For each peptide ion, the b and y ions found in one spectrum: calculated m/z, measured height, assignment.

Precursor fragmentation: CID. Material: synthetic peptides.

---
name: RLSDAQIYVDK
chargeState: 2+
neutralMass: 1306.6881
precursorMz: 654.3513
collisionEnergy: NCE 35
Mz: [1161.590,1151.594,1046.563,1038.510,951.478,947.495,836.451,784.431,765.414,671.347,637.356,581.299,576.301,543.289,524.271,476.243,474.251,472.251,418.729,392.719,383.211,361.208,357.224,336.177,319.181,270.192,262.140]
relInt: [58,5,82,3,2,73,67,100,2,48,29,9,4,5,49,6,6,100,2,11,1,29,3,2,1,2,37]
assignment: ["b(10)","y(10)","b(9)","y(9)","y(8)","b(8)","y(7)","b(7)","y(6)","b(6)","y(5)","b(10) 2+","y(10) 2+","b(5)","y(4)","y(8) 2+","b(8) 2+","b(4)","y(7) 2+","b(7) 2+","y(6) 2+","y(3)","b(3)","b(6) 2+","y(5) 2+","b(2)","y(2)"]

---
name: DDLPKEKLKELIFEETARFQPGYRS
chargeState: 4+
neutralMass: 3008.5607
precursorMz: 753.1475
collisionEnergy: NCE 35
Mz: [1587.755,1447.774,1422.820,1374.716,1333.719,1311.644,1309.736,1293.184,1264.673,1221.145,1196.652,1182.601,1156.624,1092.576,1081.554,1078.583,1067.609,1036.034,1010.517,1000.533,971.987,968.847,965.519,965.014,939.515,916.813,914.491,907.465,889.482,862.458,854.416,850.923,849.969,843.451,826.430,814.432,794.381,785.448,771.418,768.414,728.720,720.847,719.391,711.914,707.347,698.336,667.358,656.326,655.372,648.327,643.679,605.313,598.830,591.804,579.289,569.293,567.618,566.982,541.281,534.308,523.968,505.762,482.236,470.261,441.198,437.250,425.214,361.189,356.541,354.177,344.145,337.510,290.148,285.150,276.148,262.151,231.061,213.111]
relInt: [1,1,1,1,1,1,1,1,1,4,2,1,4,5,1,2,3,5,3,5,45,5,5,4,6,3,8,37,23,3,9,61,10,5,8,10,100,15,8,2,20,38,10,43,10,14,31,32,15,14,22,3,6,19,10,3,3,3,7,8,2,2,3,2,2,1,1,1,3,1,3,1,2,1,1,1,2,1]
assignment: ["y(13)","y(24) 2+","b(12)","b(23) 2+","y(22) 2+","y(11)","b(11)","b(22) 2+","b(21) 2+","y(20) 2+","b(10)","y(10)","y(19) 2+","y(18) 2+","y(9)","b(18) 2+","b(9)","y(17) 2+","y(8)","b(17) 2+","y(16) 2+","b(24) 3+","y(24) 3+","b(16) 2+","b(8)","b(23) 3+","b(15) 2+","y(15) 2+","y(22) 3+","b(22) 3+","y(7)","y(14) 2+","b(14) 2+","b(21) 3+","b(7)","y(20) 3+","y(13) 2+","b(13) 2+","y(19) 3+","b(19) 3+","y(18) 3+","y(12) 2+","b(18) 3+","b(12) 2+","y(6)","b(6)","b(17) 3+","y(11) 2+","b(11) 2+","y(16) 3+","b(16) 3+","y(15) 3+","b(10) 2+","y(10) 2+","y(5)","b(5)","y(14) 3+","b(14) 3+","y(9) 2+","b(9) 2+","b(13) 3+","y(8) 2+","y(4)","b(8) 2+","b(4)","b(11) 3+","y(3)","y(9) 3+","b(9) 3+","y(6) 2+","b(3)","y(8) 3+","y(5) 2+","b(5) 2+","b(7) 3+","y(2)","b(2)","y(3) 2+"]

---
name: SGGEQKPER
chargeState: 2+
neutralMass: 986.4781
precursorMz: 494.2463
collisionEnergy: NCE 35
Mz: [843.432,813.374,786.410,684.331,657.368,587.278,529.309,459.183,450.730,422.220,407.190,401.214,393.709,331.125,329.188,304.162,202.082,175.119,145.061]
relInt: [5,14,7,2,31,16,37,19,38,41,10,100,8,14,7,6,8,19,1]
assignment: ["y(7)","b(8)","y(6)","b(7)","y(5)","b(6)","y(4)","b(5)","y(8) 2+","y(7) 2+","b(8) 2+","y(3)","y(6) 2+","b(4)","y(5) 2+","y(2)","b(3)","y(1)","b(2)"]

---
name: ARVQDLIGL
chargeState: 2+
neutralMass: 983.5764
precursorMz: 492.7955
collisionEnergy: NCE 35
Mz: [853.489,796.468,757.445,683.383,658.377,570.299,530.318,457.277,455.272,427.248,415.292,398.737,342.195,327.214,302.207,228.146,228.140,189.123]
relInt: [15,100,1,22,1,2,4,1,6,27,2,26,3,1,11,1,1,39]
assignment: ["b(8)","b(7)","y(7)","b(6)","y(6)","b(5)","y(5)","y(8) 2+","b(4)","b(8) 2+","y(4)","b(7) 2+","b(6) 2+","b(3)","y(3)","b(2)","b(4) 2+","y(2)"]

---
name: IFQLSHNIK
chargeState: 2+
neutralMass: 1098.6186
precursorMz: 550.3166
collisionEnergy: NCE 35
Mz: [986.542,953.520,840.436,839.473,726.393,711.415,598.331,589.334,511.299,502.302,493.775,477.264,420.722,420.240,389.218,374.240,363.700,356.211,299.669,261.160,260.197,256.153]
relInt: [6,32,41,85,10,81,77,4,25,12,100,1,47,47,46,18,1,1,1,26,5,1]
assignment: ["y(8)","b(8)","b(7)","y(7)","b(6)","y(6)","y(5)","b(5)","y(4)","b(4)","y(8) 2+","b(8) 2+","b(7) 2+","y(7) 2+","b(3)","y(3)","b(6) 2+","y(6) 2+","y(5) 2+","b(2)","y(2)","y(4) 2+"]

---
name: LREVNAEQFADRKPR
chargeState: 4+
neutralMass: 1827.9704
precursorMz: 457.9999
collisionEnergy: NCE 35
Mz: [1273.617,940.485,812.426,780.400,742.432,715.363,683.383,671.395,666.344,637.312,612.346,609.323,573.804,572.636,556.368,552.294,544.280,519.943,509.283,498.303,477.588,477.244,470.746,445.254,444.565,406.717,406.551,400.267,399.235,382.872,371.720,342.195,339.858,336.201,306.677,297.172,278.688,272.172,270.192,249.655,200.121,186.127,175.119]
relInt: [1,1,4,1,1,1,14,2,13,4,17,51,39,3,15,1,3,1,100,13,1,1,10,51,9,39,39,9,14,6,22,9,7,2,12,4,18,2,4,1,1,2,4]
assignment: ["b(11)","b(8)","b(7)","y(13) 2+","y(6)","b(12) 2+","b(6)","y(5)","y(11) 2+","b(11) 2+","b(5)","y(10) 2+","y(9) 2+","y(14) 3+","y(4)","b(14) 3+","b(9) 2+","b(13) 3+","y(8) 2+","b(4)","y(12) 3+","b(12) 3+","b(8) 2+","y(7) 2+","y(11) 3+","b(7) 2+","y(10) 3+","y(3)","b(3)","y(9) 3+","y(6) 2+","b(6) 2+","y(8) 3+","y(5) 2+","b(5) 2+","y(7) 3+","y(4) 2+","y(2)","b(2)","b(4) 2+","b(3) 2+","y(4) 3+","y(1)"]

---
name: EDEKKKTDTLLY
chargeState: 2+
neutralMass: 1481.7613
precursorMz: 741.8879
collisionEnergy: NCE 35
Mz: [1301.695,1238.699,1188.611,1109.656,1075.527,981.562,974.479,859.452,853.467,758.404,725.372,677.367,651.351,630.309,624.324,619.853,594.809,555.332,538.267,509.297,502.214,487.743,430.230,427.237,408.249,374.119,295.165,245.077]
relInt: [1,1,5,3,2,7,7,1,9,2,3,6,100,5,2,24,18,6,1,2,1,1,1,1,1,2,6,1]
assignment: ["b(11)","y(10)","b(10)","y(9)","b(9)","y(8)","b(8)","b(7)","y(7)","b(6)","y(6)","y(11) 2+","b(11) 2+","b(5)","y(5)","y(10) 2+","b(10) 2+","y(9) 2+","b(9) 2+","y(4)","b(4)","b(8) 2+","b(7) 2+","y(7) 2+","y(3)","b(3)","y(2)","b(2)"]

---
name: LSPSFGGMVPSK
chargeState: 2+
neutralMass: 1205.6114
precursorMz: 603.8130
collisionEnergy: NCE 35
Mz: [1093.535,1060.513,1006.503,973.481,909.450,876.428,822.418,777.360,675.349,646.320,618.328,589.298,561.307,547.271,532.277,503.755,455.229,430.266,385.208,338.178,331.198,298.176,234.145,201.123]
relInt: [1,1,6,1,1,8,2,1,5,1,1,2,1,2,2,100,1,2,1,1,7,1,1,1]
assignment: ["y(11)","b(11)","y(10)","b(10)","y(9)","b(9)","y(8)","b(8)","y(7)","b(7)","y(6)","b(6)","y(5)","y(11) 2+","b(5)","y(10) 2+","y(9) 2+","y(4)","b(4)","y(7) 2+","y(3)","b(3)","y(2)","b(2)"]

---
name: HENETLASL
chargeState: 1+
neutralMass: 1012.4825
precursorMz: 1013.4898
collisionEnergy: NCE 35
Mz: [882.395,876.431,795.363,747.388,724.326,633.345,611.242,510.194,504.303,403.255,381.152,290.171]
relInt: [63,1,100,3,54,1,11,13,1,1,3,1]
assignment: ["b(8)","y(8)","b(7)","y(7)","b(6)","y(6)","b(5)","b(4)","y(5)","y(4)","b(3)","y(3)"]

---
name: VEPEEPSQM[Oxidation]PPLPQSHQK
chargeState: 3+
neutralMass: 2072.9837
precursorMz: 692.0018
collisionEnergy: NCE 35
Mz: [1350.625,1237.541,1043.435,1031.563,934.510,923.444,900.417,896.400,837.458,810.396,768.341,745.875,724.374,697.348,681.309,653.832,627.321,589.803,584.256,516.285,499.262,455.214,419.233,362.690,326.171,314.164,275.171,229.118]
relInt: [1,1,1,1,1,100,1,1,1,7,1,30,1,1,1,1,1,1,7,2,1,1,1,1,1,1,1,3]
assignment: ["b(12)","b(11)","b(9)","y(9)","y(8)","y(16) 2+","b(16) 2+","b(8)","y(7)","y(14) 2+","b(7)","y(13) 2+","y(6)","y(12) 2+","b(6)","y(11) 2+","y(5)","y(10) 2+","b(5)","y(9) 2+","y(4)","b(4)","y(7) 2+","y(6) 2+","b(3)","y(5) 2+","y(2)","b(2)"]

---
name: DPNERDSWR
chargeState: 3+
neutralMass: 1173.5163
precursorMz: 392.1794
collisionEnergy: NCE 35
Mz: [814.333,727.301,719.358,612.274,563.257,530.252,500.710,481.726,456.173,448.230,424.704,407.670,364.154,327.130,306.640,282.132,224.619,213.087,181.103,175.119]
relInt: [1,1,1,1,6,23,2,100,3,9,21,2,6,1,8,2,3,12,1,5]
assignment: ["b(7)","b(6)","y(5)","b(5)","y(4)","y(8) 2+","b(8) 2+","y(7) 2+","b(4)","y(3)","y(6) 2+","b(7) 2+","b(6) 2+","b(3)","b(5) 2+","y(4) 2+","y(3) 2+","b(2)","y(2) 2+","y(1)"]

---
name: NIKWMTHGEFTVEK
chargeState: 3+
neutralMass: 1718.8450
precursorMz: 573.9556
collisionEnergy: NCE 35
Mz: [1444.704,1364.630,1345.636,1244.588,1178.551,1097.520,1047.510,968.477,946.463,911.456,809.404,803.408,787.377,774.397,752.383,746.866,722.856,682.819,673.349,673.322,623.340,622.798,589.779,549.263,542.309,524.259,484.742,476.271,473.735,456.231,405.206,387.702,375.224,356.229,337.178,312.174,276.155,271.658,228.134,188.116]
relInt: [1,1,1,1,2,1,3,1,4,1,27,10,12,59,8,100,7,60,13,13,9,1,4,10,8,14,4,5,14,9,1,4,4,3,1,1,5,1,5,1]
assignment: ["b(12)","y(11)","b(11)","b(10)","y(10)","b(9)","y(9)","b(8)","y(8)","b(7)","y(7)","y(13) 2+","b(13) 2+","b(6)","y(6)","y(12) 2+","b(12) 2+","y(11) 2+","b(5)","b(11) 2+","y(5)","b(10) 2+","y(10) 2+","b(9) 2+","b(4)","y(9) 2+","b(8) 2+","y(4)","y(8) 2+","b(7) 2+","y(7) 2+","b(6) 2+","y(3)","b(3)","b(5) 2+","y(5) 2+","y(2)","b(4) 2+","b(2)","y(3) 2+"]

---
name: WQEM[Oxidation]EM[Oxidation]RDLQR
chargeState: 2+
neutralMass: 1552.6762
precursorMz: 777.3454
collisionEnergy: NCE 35
Mz: [1379.572,1251.513,1138.429,1023.402,963.468,867.301,834.425,720.266,690.290,687.390,684.306,626.260,620.276,591.223,569.718,555.755,531.289,512.205,482.237,444.188,417.716,416.262,344.198,315.145,303.178]
relInt: [15,5,71,5,1,1,22,14,33,13,3,1,8,5,2,20,13,1,3,8,13,100,1,6,4]
assignment: ["b(10)","b(9)","b(8)","b(7)","y(7)","b(6)","y(6)","b(5)","b(10) 2+","y(5)","y(10) 2+","b(9) 2+","y(9) 2+","b(4)","b(8) 2+","y(8) 2+","y(4)","b(7) 2+","y(7) 2+","b(3)","y(6) 2+","y(3)","y(5) 2+","b(2)","y(2)"]

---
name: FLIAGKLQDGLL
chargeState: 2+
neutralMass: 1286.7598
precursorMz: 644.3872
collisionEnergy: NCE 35
Mz: [1156.672,1140.699,1043.588,1027.615,986.567,914.531,871.540,843.493,786.472,743.481,658.377,630.397,578.840,570.853,545.293,522.298,514.311,502.302,493.787,457.769,445.281,436.274,422.250,417.234,374.244,372.244,302.207,261.160,245.186]
relInt: [5,1,17,45,9,69,25,76,7,9,6,18,100,5,6,18,53,6,1,1,27,1,1,17,35,1,1,46,2]
assignment: ["b(11)","y(11)","b(10)","y(10)","b(9)","y(9)","b(8)","y(8)","y(7)","b(7)","y(6)","b(6)","b(11) 2+","y(11) 2+","y(5)","b(10) 2+","y(10) 2+","b(5)","b(9) 2+","y(9) 2+","b(4)","b(8) 2+","y(8) 2+","y(4)","b(3)","b(7) 2+","y(3)","b(2)","y(2)"]